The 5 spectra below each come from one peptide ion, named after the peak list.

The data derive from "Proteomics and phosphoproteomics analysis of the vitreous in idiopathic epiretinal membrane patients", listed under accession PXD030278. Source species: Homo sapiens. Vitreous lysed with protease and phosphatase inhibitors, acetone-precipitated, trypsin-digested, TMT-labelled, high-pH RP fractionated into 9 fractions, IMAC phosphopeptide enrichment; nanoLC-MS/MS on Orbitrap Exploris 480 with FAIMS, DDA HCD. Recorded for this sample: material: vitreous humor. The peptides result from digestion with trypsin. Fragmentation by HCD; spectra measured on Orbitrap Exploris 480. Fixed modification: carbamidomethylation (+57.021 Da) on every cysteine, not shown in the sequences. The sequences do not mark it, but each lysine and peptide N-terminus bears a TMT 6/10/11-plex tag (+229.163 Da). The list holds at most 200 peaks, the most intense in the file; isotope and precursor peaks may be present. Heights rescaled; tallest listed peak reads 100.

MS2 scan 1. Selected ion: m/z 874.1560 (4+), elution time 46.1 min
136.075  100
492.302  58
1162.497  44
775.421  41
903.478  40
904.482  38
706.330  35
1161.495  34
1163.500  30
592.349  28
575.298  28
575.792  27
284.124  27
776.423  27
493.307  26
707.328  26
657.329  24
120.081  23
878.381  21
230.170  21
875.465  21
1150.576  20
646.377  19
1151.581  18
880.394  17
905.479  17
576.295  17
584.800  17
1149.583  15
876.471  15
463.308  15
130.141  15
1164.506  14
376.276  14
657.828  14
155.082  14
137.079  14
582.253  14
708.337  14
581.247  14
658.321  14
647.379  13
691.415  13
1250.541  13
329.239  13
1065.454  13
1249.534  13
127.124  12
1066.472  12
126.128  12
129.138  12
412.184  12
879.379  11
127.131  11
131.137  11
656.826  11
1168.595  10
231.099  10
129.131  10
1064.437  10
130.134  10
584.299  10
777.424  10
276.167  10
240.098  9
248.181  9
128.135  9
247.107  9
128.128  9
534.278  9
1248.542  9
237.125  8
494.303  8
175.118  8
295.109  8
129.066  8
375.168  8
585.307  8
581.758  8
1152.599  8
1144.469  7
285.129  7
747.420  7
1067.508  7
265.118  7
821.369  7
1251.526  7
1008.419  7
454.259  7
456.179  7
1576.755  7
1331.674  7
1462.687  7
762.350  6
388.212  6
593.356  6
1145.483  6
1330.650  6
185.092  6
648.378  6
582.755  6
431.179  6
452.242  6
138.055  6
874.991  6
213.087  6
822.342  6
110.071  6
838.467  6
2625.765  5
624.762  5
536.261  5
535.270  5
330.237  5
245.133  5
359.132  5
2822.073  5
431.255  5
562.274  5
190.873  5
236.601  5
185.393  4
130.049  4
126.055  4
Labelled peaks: [(126.128, "reporter"), (127.124, "reporter"), (127.131, "reporter"), (128.128, "reporter"), (128.135, "reporter"), (129.131, "reporter"), (129.138, "reporter"), (130.134, "reporter"), (130.141, "reporter"), (131.137, "reporter"), (136.075, "Imm-Y"), (137.079, "Imm-Y iso1"), (155.082, "PG internal"), (175.118, "y1"), (185.092, "SP internal"), (213.087, "TE-18 internal"), (230.170, "cleaved tag"), (231.099, "TE internal"), (237.125, "YT-28 internal"), (245.133, "ML internal"), (247.107, "YT-18 internal"), (265.118, "YT internal"), (276.167, "y2"), (284.124, "PGE internal"), (285.129, "PGE internal iso1"), (295.109, "YM internal"), (329.239, "b1"), (412.184, "PGEQ internal"), (431.179, "y8-17^2"), (492.302, "b2"), (493.307, "b2 iso1"), (535.270, "y4"), (581.247, "y11^2"), (624.762, "y12^2"), (646.377, "b4"), (647.379, "b4 iso1"), (648.378, "b4 iso2"), (706.330, "y6"), (707.328, "y6 iso1"), (708.337, "y6 iso2"), (747.420, "a5"), (775.421, "b5"), (776.423, "b5 iso1"), (777.424, "b5 iso2"), (821.369, "y7"), (878.381, "y8"), (879.379, "y8 iso1"), (903.478, "b6"), (904.482, "b6 iso1"), (905.479, "b6 iso2"), (1064.437, "y10"), (1144.469, "y11-17"), (1149.583, "b8-18"), (1150.576, "b8-17"), (1151.581, "b8-17 iso1"), (1161.495, "y11"), (1162.497, "y11 iso1"), (1163.500, "y11 iso2"), (1164.506, "y11 iso3"), (1248.542, "y12"), (1330.650, "b9")]
Top candidate: VYPGEQYTYMLLATEEQSPGEGDGNCVTR, confident, 99%
Molecular formula: C147[13C]4H230N37[15N]O53S2
Backbone bonds with an ion: 15 of 28

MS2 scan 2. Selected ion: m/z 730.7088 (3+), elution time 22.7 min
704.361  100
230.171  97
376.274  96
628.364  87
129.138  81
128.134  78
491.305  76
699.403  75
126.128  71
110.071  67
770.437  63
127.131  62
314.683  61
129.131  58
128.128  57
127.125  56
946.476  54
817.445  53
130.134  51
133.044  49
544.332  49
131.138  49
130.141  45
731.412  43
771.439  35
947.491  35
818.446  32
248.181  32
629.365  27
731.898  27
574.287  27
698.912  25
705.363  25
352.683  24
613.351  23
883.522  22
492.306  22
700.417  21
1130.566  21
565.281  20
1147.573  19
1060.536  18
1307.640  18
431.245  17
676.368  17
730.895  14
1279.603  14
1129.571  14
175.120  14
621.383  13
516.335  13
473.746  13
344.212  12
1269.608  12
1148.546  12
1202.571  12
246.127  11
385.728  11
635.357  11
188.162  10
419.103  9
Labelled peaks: [(110.071, "Imm-H"), (126.128, "reporter"), (127.125, "reporter"), (127.131, "reporter"), (128.128, "reporter"), (128.134, "reporter"), (129.131, "reporter"), (129.138, "reporter"), (130.134, "reporter"), (130.141, "reporter"), (131.138, "reporter"), (133.044, "Imm-C(cam)"), (230.171, "cleaved tag"), (314.683, "y3^2"), (344.212, "b1"), (376.274, "y1"), (385.728, "y5^2"), (431.245, "b2"), (491.305, "y2"), (492.306, "y2 iso1"), (516.335, "a3"), (544.332, "b3"), (628.364, "y3"), (629.365, "y3 iso1"), (676.368, "a4"), (699.403, "y4"), (704.361, "b4"), (705.363, "b4 iso1"), (770.437, "y5"), (771.439, "y5 iso1"), (817.445, "b5"), (818.446, "b5 iso1"), (883.522, "y6"), (946.476, "b6"), (1060.536, "b7"), (1129.571, "b8-18"), (1130.566, "y8"), (1147.573, "b8")]
Top candidate: NSLCIENSCIAAHDK, confident, 99%
Molecular formula: C85[13C]8H154N24[15N]2O30S2
Backbone bonds with an ion: 14 of 14

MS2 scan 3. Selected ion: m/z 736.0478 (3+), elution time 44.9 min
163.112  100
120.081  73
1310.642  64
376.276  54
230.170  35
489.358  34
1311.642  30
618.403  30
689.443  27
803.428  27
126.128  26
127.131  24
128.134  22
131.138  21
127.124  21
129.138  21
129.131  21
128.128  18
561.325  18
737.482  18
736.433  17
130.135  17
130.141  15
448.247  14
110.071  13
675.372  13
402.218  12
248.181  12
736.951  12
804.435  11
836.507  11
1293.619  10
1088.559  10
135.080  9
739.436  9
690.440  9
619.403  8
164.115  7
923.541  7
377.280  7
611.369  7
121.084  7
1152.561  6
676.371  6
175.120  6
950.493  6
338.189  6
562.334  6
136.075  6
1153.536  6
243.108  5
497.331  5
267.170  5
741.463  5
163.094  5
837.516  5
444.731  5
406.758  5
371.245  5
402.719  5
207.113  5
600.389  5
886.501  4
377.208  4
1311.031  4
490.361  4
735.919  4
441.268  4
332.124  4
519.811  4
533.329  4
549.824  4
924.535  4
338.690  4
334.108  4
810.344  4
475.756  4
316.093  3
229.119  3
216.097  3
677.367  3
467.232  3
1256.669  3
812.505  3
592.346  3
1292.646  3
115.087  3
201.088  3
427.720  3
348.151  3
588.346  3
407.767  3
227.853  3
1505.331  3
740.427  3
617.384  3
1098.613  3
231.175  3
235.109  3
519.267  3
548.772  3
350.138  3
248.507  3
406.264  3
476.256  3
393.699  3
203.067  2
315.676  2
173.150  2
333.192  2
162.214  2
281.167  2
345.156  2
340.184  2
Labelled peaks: [(120.081, "Imm-F"), (121.084, "Imm-F iso1"), (126.128, "reporter"), (127.124, "reporter"), (127.131, "reporter"), (128.128, "reporter"), (128.134, "reporter"), (129.131, "reporter"), (129.138, "reporter"), (130.135, "reporter"), (130.141, "reporter"), (131.138, "reporter"), (201.088, "AE internal"), (203.067, "SD internal"), (207.113, "FS-28 internal"), (230.170, "cleaved tag"), (231.175, "cleaved tag iso1"), (235.109, "FS internal"), (243.108, "NQ internal"), (334.108, "SDM internal"), (376.276, "y1"), (377.208, "b1"), (377.280, "y1 iso1"), (448.247, "b2"), (489.358, "y2"), (490.361, "y2 iso1"), (497.331, "b3-64"), (533.329, "a3"), (561.325, "b3"), (600.389, "y3-18"), (611.369, "b4-64"), (618.403, "y3"), (619.403, "y3 iso1"), (675.372, "b4"), (676.371, "b4 iso1"), (689.443, "y4"), (690.440, "y4 iso1"), (739.436, "b5-64"), (803.428, "b5"), (804.435, "b5 iso1"), (836.507, "y5"), (837.516, "y5 iso1"), (886.501, "b6-64"), (923.541, "y6"), (950.493, "b6"), (1088.559, "b8-64"), (1152.561, "b8")]
Top candidate: M(ox)ALNQFSDMSFAEIK, confident, 99%
Molecular formula: C92[13C]8H158N20[15N]2O29S2
Backbone bonds with an ion: 13 of 14

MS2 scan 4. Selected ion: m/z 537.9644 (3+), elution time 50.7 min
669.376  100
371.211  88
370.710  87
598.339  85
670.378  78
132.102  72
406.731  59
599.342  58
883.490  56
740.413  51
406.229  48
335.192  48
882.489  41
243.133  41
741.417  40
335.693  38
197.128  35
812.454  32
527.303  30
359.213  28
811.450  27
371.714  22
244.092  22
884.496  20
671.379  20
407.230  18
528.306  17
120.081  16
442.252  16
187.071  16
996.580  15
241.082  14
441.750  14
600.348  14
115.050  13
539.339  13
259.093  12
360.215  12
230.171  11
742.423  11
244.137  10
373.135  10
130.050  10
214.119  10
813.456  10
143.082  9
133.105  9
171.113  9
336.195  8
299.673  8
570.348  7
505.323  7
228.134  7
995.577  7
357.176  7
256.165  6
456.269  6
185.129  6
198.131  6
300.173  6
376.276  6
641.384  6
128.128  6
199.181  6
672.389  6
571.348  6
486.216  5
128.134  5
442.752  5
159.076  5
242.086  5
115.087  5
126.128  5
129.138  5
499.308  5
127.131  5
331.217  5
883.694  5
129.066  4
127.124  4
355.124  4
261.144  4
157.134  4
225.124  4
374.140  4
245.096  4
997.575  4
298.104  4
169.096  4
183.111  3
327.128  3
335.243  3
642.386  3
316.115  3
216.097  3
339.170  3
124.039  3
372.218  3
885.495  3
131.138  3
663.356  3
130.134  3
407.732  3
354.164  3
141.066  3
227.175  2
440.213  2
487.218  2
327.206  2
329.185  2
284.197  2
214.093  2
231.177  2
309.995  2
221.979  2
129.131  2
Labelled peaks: [(126.128, "reporter"), (127.124, "reporter"), (127.131, "reporter"), (128.128, "reporter"), (128.134, "reporter"), (129.131, "reporter"), (129.138, "reporter"), (130.134, "reporter"), (131.138, "reporter"), (132.102, "y1"), (133.105, "y1 iso1"), (214.119, "AAA internal"), (228.134, "LGG internal"), (230.171, "cleaved tag"), (243.133, "y2-18"), (244.092, "GGE internal"), (244.137, "y2-18 iso1"), (245.096, "GGE internal iso1"), (256.165, "AAL internal"), (261.144, "y2"), (284.197, "LLG internal"), (298.104, "GEE-18 internal"), (316.115, "GEE internal"), (331.217, "a1"), (357.176, "LGGE internal"), (359.213, "b1"), (360.215, "b1 iso1"), (373.135, "GGEE internal"), (374.140, "GGEE internal iso1"), (456.269, "b2"), (486.216, "y5-18"), (487.218, "y5-18 iso1"), (499.308, "a3"), (527.303, "b3"), (528.306, "b3 iso1"), (570.348, "a4"), (571.348, "a4 iso1"), (598.339, "b4"), (599.342, "b4 iso1"), (600.348, "b4 iso2"), (641.384, "a5"), (642.386, "a5 iso1"), (669.376, "b5"), (670.378, "b5 iso1"), (671.379, "b5 iso2"), (672.389, "b5 iso3"), (740.413, "b6"), (741.417, "b6 iso1"), (742.423, "b6 iso2"), (811.450, "b7"), (882.489, "b8"), (995.577, "b9")]
Top candidate: EPAAAAAALLGGEEI, confident, 99%
Molecular formula: C68[13C]4H119N16[15N]O24
Backbone bonds with an ion: 11 of 14

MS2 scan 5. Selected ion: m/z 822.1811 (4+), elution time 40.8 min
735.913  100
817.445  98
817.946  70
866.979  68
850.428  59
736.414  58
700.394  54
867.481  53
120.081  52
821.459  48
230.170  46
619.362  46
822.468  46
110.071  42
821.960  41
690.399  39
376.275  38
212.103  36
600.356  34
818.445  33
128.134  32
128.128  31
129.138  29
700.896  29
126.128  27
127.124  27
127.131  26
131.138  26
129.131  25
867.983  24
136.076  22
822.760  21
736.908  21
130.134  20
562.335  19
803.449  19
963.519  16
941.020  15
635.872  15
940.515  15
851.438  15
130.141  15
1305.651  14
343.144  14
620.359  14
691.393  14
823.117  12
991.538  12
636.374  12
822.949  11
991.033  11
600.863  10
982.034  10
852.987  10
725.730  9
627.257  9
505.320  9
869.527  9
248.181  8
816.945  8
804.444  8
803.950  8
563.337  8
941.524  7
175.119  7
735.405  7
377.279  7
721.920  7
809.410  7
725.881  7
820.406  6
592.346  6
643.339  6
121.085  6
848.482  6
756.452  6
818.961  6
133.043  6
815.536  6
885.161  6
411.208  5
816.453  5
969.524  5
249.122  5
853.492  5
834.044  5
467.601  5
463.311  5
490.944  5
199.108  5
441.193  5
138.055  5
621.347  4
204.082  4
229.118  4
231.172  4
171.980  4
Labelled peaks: [(120.081, "Imm-F"), (121.085, "Imm-F iso1"), (126.128, "reporter"), (127.124, "reporter"), (127.131, "reporter"), (128.128, "reporter"), (128.134, "reporter"), (129.131, "reporter"), (129.138, "reporter"), (130.134, "reporter"), (130.141, "reporter"), (131.138, "reporter"), (133.043, "Imm-C(cam)"), (136.076, "Imm-Y"), (199.108, "PT internal"), (212.103, "PN internal"), (230.170, "cleaved tag"), (231.172, "cleaved tag iso1"), (249.122, "FT internal"), (343.144, "PNM internal"), (376.275, "y1"), (377.279, "y1 iso1"), (505.320, "y2"), (562.335, "y3"), (563.337, "y3 iso1"), (600.356, "b7^2"), (600.863, "b7^2 iso1"), (619.362, "y4"), (620.359, "y4 iso1"), (635.872, "b8^2"), (636.374, "b8^2 iso1"), (690.399, "y5"), (691.393, "b9-18^2"), (700.394, "b9^2"), (700.896, "b9^2 iso1"), (735.913, "b10^2"), (736.414, "b10^2 iso1"), (815.536, "b3"), (817.445, "b11^2"), (817.946, "b11^2 iso1"), (818.445, "b11^2 iso2"), (850.428, "y6"), (851.438, "y6 iso1"), (866.979, "b12^2"), (867.481, "b12^2 iso1"), (867.983, "b12^2 iso2"), (940.515, "b13^2"), (941.020, "b13^2 iso1"), (941.524, "b13^2 iso2"), (963.519, "y7"), (982.034, "b14-18^2"), (991.033, "b14^2"), (991.538, "b14^2 iso1"), (1305.651, "y10")]
Top candidate: VEKPTADAEAYVFTPNMICAGGEK, confident, 99%
Molecular formula: C137[13C]12H236N31[15N]3O44S2
Backbone bonds with an ion: 16 of 23